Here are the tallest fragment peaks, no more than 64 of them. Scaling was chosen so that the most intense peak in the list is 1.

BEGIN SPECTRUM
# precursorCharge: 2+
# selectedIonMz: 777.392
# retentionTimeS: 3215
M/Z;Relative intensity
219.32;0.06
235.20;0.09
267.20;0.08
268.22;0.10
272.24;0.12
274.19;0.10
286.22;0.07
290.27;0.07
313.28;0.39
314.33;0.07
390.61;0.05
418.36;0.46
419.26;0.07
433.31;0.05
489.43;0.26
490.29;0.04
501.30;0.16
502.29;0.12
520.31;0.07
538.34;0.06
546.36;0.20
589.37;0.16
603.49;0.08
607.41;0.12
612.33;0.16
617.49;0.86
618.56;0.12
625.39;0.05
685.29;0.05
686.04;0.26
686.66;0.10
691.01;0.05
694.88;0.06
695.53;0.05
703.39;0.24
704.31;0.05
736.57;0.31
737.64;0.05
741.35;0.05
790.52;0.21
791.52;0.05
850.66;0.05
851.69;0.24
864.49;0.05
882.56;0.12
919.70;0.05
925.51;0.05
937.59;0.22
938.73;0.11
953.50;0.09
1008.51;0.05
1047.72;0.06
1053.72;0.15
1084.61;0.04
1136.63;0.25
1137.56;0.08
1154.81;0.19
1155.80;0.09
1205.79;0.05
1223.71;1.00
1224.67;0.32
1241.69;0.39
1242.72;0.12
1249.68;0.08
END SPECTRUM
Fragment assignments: y2 = 313.28 | y4 = 501.30 | y6 = 703.39 | y7 = 790.52 | y8 = 937.59 | y9 = 1008.51 | y11 = 1136.63 | b1 = 418.36 | b2 = 489.43 | b3 = 546.36 | b4 = 617.49 | b6 = 851.69 | b8 = 1053.72 | b9 = 1154.81 | b10 = 1241.69 | b10-H2O = 1223.71 | a5 = 736.57 | b1 isotope = 419.26 | b2 isotope = 490.29 | b4 isotope = 618.56 | y6 isotope = 704.31 | y7 isotope = 791.52 | y11 isotope = 1137.56 | b9 isotope = 1155.80 | b10-H2O isotope = 1224.67 | b10 isotope = 1242.72
Sequences that fit:
1) [+304.2054]-LAGAFSSDTSFF (prob. 99%)
Modifications: an iTRAQ 8-plex tag on the N-terminus
Elemental formula: C65[13C]7H104N15[15N]O22
Theoretical neutral mass: 1552.7716 Da
Explained intensity: 68%
Bond coverage: 9 of 11
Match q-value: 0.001
Neutral mass: 1552.769 Da
Order taken from the database: S7-D8

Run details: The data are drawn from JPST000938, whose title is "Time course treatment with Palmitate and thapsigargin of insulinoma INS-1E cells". The biological material was derived from Rattus rattus. The enzyme used for digestion was trypsin. Recorded with CID fragmentation (instrument: LTQ Orbitrap Velos). Fragments were measured at unit resolution, so match them within 0.5 m/z.